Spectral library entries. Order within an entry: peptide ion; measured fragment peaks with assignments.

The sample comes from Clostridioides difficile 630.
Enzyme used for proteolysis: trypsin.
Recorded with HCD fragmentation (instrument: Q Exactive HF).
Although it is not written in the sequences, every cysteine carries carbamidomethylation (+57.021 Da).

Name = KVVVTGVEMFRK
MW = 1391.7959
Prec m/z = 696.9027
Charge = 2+
Product m/z	Int.	Ion
101.108	0.049	a1
110.072	0.059
120.081	0.137	imm F
129.102	1.000	y1-H2O
130.086	0.049	y1-NH3
136.076	0.318
147.113	0.117	y1
157.097	0.028	int(GV)
171.149	0.125	int(VV-CO)
175.119	0.163
183.113	0.064	int(VT-H2O)
183.149	0.421
199.144	0.096	int(VV)
200.176	0.065	a2
201.123	0.047	int(VT)
210.160	0.069	b2-H2O
211.007	0.044
211.108	0.058
211.145	0.064	b2-NH3
215.139	0.077
223.108	0.046
226.119	0.060
228.134	0.043
228.171	0.111	b2
233.132	0.043
243.137	0.057
258.145	0.054	int(VTG)
299.244	0.077	a3
309.229	0.107	b3-H2O
310.176	0.055
327.240	0.137	b3
398.313	0.092	a4
426.307	0.095	b4
457.247	0.057
484.256	0.045	y8²⁺
568.785	0.064
581.324	0.079	y4
583.321	0.072	y10²⁺
632.860	0.076	y11²⁺
710.364	0.120	y5
738.360	0.085
756.426	0.084
757.417	0.061
809.429	0.061	y6
839.410	0.164
866.456	0.384	y7
867.471	0.101
870.446	0.041
871.446	0.076
938.476	0.104
950.482	0.057	y8-NH3
967.502	0.825	y8
1035.510	0.088
1037.545	0.152
1038.518	0.064
1049.534	0.067	y9-NH3
1050.527	0.067
1066.572	0.566	y9
1136.565	0.131
1153.464	0.058
1165.641	0.727	y10
1264.725	0.165
1265.713	0.083
1282.516	0.059
//
P(correct): 99%

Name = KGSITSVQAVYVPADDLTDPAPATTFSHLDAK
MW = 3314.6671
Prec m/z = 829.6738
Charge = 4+
Product m/z	Int.	Ion
119.050	0.038
120.081	0.122	imm F
129.102	0.140	y1-H2O
136.076	1.000	imm Y
141.103	0.139
143.118	0.038
147.113	0.050	y1
169.097	0.196	b2-NH3
200.139	0.155	y2-H2O
218.150	0.167	y2
228.134	0.106	int(VQ)
235.144	0.080	b5-H2O²⁺
278.114	0.108
284.124	0.195	int(PAD)
333.178	0.086	y3
399.152	0.440	int(PADD)
401.225	0.136	b8²⁺
436.747	0.279	b9²⁺
484.241	0.162
486.280	0.138	b10²⁺
512.236	0.134	int(PADDL)
574.320	0.039	b6
583.316	0.080	y5
585.297	0.047	y11-H2O²⁺
594.306	0.233	y11²⁺
595.279	0.110
613.278	0.086
617.339	0.042	b12²⁺
643.391	0.037
670.350	0.119	y6
673.391	0.093	b7
678.357	0.084	y13²⁺
678.855	0.086	y13²⁺ isotope
695.333	0.049
710.297	0.154
728.309	0.669
744.428	0.098
786.388	0.037	y15²⁺
801.452	0.196	b8
817.413	0.085	y7
872.485	0.525	b9
878.388	0.043
896.399	0.186
918.474	0.122	y8
958.553	0.038
970.464	0.043
971.553	0.665	b10
1019.509	0.076	y9
1020.516	0.093	b20-H2O²⁺
1041.999	0.215	y20²⁺
1042.506	0.332	y20²⁺ isotope
1134.617	0.421	b11
1138.563	0.078
1139.546	0.076
1168.571	0.145
1169.591	0.132	y11-H2O
1187.606	0.449	y11
1233.686	0.197	b12
1234.705	0.181
1235.670	0.046
1355.695	0.558	y13
1431.740	0.037
1470.721	0.081	y14
1571.766	0.088	y15
//
P(correct): 99%